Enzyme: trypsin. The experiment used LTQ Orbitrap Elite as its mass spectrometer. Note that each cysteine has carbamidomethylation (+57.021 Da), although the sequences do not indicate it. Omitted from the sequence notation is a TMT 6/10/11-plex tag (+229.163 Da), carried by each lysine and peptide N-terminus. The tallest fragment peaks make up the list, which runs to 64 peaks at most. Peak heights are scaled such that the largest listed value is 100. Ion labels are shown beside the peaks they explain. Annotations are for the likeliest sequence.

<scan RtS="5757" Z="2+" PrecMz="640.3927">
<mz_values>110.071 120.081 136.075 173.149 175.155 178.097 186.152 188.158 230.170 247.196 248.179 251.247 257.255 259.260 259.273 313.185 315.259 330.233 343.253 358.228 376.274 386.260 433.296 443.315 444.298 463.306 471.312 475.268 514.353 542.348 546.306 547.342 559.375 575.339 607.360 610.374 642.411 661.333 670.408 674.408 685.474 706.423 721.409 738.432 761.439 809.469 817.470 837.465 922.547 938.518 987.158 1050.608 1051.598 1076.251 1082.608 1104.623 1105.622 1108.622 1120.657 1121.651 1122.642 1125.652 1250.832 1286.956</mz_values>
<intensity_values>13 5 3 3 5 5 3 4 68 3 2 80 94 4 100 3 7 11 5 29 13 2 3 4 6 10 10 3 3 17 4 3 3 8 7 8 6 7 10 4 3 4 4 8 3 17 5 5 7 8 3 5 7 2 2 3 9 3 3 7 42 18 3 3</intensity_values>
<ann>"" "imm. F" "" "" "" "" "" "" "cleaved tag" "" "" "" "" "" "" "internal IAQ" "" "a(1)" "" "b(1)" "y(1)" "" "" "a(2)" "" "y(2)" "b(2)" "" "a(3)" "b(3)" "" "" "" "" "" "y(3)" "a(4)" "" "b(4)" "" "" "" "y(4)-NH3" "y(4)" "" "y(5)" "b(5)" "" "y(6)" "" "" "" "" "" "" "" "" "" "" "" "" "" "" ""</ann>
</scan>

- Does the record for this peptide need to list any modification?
  No reportable modification.

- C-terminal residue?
  Lysine [K].

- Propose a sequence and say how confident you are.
  1) QIAQFSK, 99%

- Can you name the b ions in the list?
  b1, b2, b3, b4 and b5.